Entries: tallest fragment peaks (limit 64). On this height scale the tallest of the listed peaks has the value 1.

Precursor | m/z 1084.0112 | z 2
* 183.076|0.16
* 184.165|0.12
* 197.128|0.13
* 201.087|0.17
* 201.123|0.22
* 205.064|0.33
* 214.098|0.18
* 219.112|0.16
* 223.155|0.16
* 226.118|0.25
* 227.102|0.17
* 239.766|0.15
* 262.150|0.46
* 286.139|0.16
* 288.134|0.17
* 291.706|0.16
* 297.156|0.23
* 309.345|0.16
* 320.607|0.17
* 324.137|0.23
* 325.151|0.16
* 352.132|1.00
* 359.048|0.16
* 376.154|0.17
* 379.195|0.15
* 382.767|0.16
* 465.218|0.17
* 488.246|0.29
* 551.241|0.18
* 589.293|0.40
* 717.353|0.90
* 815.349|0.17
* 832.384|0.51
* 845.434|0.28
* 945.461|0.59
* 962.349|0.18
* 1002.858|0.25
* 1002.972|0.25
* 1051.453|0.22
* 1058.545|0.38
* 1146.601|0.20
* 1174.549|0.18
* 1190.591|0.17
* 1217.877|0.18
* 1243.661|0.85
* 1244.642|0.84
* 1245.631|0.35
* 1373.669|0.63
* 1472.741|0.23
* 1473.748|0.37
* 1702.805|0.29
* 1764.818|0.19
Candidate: M[Oxidation]GFIDDVEWILDQTPESR, fairly high
Error: +6.4 ppm
Bonds covered: 12 of 17
Protein match: ATP-dependent RNA helicase DeaD (deaD-1, Q8KET5)
Position in protein: 185-202
Taxon: Chlorobaculum tepidum
Order taken from the database: M1-G2, E8-W9, P15-E16, S17-R18
Ion assignments: 352.132 (b3) | 717.353 (y6) | 1373.669 (y11) | 945.461 (y8) | 832.384 (y7) | 262.150 (y2) | 589.293 (y5) | 1058.545 (y9) | 1473.748 (y12 13C) | 205.064 (b2) | 1702.805 (y14) | 488.246 (y4) | 324.137 (a3) | 1472.741 (y12) | 465.218 (b4) | 815.349 (y7-NH3) | 288.134 (b3-CH4SO) | 227.102 (int(PE))

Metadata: The sample originates from Chlorobaculum tepidum TLS. The sample: material: whole cell lysate; time: 20 hours post incubation. The proteins underwent trypsin digestion. MS2 fragmentation method: HCD.